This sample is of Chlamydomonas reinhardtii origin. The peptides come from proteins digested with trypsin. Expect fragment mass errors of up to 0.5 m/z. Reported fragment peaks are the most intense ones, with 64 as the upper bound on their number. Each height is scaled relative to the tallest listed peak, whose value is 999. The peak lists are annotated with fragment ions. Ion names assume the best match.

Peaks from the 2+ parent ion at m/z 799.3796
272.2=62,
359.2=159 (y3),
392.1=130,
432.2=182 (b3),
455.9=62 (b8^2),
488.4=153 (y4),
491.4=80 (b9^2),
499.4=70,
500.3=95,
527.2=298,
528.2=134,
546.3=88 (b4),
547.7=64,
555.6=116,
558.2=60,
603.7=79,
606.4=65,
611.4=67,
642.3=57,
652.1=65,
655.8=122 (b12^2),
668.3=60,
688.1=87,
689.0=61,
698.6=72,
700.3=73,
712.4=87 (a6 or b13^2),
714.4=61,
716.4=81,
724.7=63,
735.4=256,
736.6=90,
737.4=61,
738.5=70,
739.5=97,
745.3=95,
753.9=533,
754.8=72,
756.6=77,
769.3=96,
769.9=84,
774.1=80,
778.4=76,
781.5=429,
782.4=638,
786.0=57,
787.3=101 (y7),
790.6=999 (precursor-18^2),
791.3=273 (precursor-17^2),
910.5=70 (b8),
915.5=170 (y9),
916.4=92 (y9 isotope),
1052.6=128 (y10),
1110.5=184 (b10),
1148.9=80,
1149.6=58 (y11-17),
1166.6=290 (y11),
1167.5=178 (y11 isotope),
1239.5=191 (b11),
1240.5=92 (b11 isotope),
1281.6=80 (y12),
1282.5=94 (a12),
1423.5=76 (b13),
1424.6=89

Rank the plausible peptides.
C[+57.0215]RDNHGAVAEEALR
Confidence: confident
Other possibilities: none

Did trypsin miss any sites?
1 found, after R2.

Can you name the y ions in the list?
y3, y4, y7, y9, y10, y11 and y12.

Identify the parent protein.
Uncharacterized protein (CHLRE_09g388200v5, A8IZK3), residues 140 to 153.

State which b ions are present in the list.
b3, b4, b8, b9, b10, b11, b12 and b13.